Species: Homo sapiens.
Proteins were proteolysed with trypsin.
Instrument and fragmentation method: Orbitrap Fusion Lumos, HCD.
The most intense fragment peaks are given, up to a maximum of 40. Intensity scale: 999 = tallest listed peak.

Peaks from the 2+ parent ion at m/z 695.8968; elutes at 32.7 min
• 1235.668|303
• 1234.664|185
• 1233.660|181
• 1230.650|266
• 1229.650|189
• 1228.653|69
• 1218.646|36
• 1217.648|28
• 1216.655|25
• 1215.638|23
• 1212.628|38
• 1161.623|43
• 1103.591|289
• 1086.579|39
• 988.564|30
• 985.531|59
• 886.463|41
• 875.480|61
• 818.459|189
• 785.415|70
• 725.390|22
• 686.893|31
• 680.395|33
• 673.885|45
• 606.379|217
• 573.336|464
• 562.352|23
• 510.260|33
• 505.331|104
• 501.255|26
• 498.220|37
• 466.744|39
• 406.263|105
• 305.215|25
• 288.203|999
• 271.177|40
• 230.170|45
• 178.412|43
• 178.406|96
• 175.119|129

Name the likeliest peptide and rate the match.
[+304.2071]-TVTPDGIDLR
Confidence: 0.99

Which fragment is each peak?
y1 175.119
y2-NH3 271.177
y2 288.203
cleaved tag 305.215
b1 406.263
int. PDGID 498.220
b2 505.331
y5 573.336
b3 606.379
parent-H2O 2+ 686.893
y7 785.415
b5 818.459
b6 875.480
y8 886.463
y9 985.531
b7 988.564
b8 1103.591

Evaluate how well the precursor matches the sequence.
Since the calculated m/z is 695.8967, the error works out to +0.2 ppm.